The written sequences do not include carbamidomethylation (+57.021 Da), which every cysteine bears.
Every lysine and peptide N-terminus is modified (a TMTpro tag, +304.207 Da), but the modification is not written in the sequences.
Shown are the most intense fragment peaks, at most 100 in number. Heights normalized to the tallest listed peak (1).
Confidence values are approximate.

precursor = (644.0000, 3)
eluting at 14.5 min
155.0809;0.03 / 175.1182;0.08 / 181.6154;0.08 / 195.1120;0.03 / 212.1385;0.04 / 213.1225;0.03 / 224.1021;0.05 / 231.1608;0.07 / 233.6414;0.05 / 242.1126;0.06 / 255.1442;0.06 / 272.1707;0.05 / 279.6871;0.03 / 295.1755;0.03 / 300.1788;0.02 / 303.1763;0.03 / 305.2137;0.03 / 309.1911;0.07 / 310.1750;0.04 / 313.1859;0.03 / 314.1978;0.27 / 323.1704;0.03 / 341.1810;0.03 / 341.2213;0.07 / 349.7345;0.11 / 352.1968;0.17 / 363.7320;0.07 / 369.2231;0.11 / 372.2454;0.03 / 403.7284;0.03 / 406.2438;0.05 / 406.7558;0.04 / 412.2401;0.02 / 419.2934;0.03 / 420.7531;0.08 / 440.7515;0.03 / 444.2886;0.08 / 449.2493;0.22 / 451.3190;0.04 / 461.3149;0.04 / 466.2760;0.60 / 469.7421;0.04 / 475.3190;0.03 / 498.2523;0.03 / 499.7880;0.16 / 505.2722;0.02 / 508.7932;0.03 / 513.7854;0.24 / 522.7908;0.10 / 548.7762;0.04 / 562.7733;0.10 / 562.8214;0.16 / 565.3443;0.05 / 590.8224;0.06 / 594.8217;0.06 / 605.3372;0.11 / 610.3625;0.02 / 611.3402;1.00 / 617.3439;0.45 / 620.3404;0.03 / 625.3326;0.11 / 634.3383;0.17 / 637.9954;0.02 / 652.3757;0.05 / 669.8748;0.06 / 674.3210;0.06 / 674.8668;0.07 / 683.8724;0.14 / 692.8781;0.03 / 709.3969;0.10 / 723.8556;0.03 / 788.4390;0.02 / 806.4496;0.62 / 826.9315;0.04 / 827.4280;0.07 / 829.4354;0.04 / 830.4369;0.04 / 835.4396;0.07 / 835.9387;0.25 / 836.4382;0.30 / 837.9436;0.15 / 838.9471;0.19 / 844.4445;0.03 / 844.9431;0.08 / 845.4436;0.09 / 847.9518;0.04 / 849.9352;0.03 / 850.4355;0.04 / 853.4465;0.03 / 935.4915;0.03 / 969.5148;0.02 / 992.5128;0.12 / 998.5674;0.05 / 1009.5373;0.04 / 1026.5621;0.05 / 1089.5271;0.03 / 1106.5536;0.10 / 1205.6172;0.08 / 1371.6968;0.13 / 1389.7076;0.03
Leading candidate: RPS(+79.97)VNGEPGSVPPPR, 99%
Calculated mass: 1928.9794 Da; Error: -0.6 ppm; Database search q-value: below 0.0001; Source protein: EH domain-binding protein 1-like protein 1 (EHBP1L1, Q8N3D4); Position in protein: 1255-1269; Measured neutral mass: 1928.978 Da
Interpreted peaks: 175.1182 -> y1, 272.1707 -> y2, 369.2231 -> y3, 466.2760 -> y4, 233.6414 -> y4++, 565.3443 -> y5, 652.3757 -> y6, 709.3969 -> y7, 806.4496 -> y8, 403.7284 -> y8++, 935.4915 -> y9, 992.5128 -> y10, 1106.5536 -> y11, 1205.6172 -> y12, 461.3149 -> b1, 231.1608 -> b1++, 279.6871 -> b2++, 469.7421 -> b5++, 498.2523 -> b6++, 562.7733 -> b7++, 255.1442 -> y2-NH3, 352.1968 -> y3-NH3, 449.2493 -> y4-NH3, 788.4390 -> y8-H2O, 1089.5271 -> y11-NH3, 1371.6968 -> y14-H3PO4, 314.1978 -> b3-H3PO4++, 363.7320 -> b4-H3PO4++, 420.7531 -> b5-H3PO4++, 1026.5621 -> b7-H3PO4, 513.7854 -> b7-H3PO4++, 590.8224 -> b9-H3PO4++, 634.3383 -> b10-H3PO4++, 674.3210 -> b10-H2O++, 683.8724 -> b11-H3PO4++, 723.8556 -> b11-H2O++, 611.3402 -> parent-H3PO4+++, 637.9954 -> parent-H2O+++, 155.0809 -> internal PG, 195.1120 -> internal PP, 224.1021 -> internal PGS-H2O, 242.1126 -> internal PGS, 341.1810 -> internal PGSV, 305.2137 -> cleaved tag

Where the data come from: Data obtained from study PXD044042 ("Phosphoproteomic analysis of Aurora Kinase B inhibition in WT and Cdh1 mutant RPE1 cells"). organism=Homo sapiens. Conditions of this sample: strain: RPE1; material: cells; tmt mix: wild type and Cdh1 mutant, barasertib and untreated. Proteins were digested with trypsin. Mass spectrometer Orbitrap Eclipse, fragmentation HCD.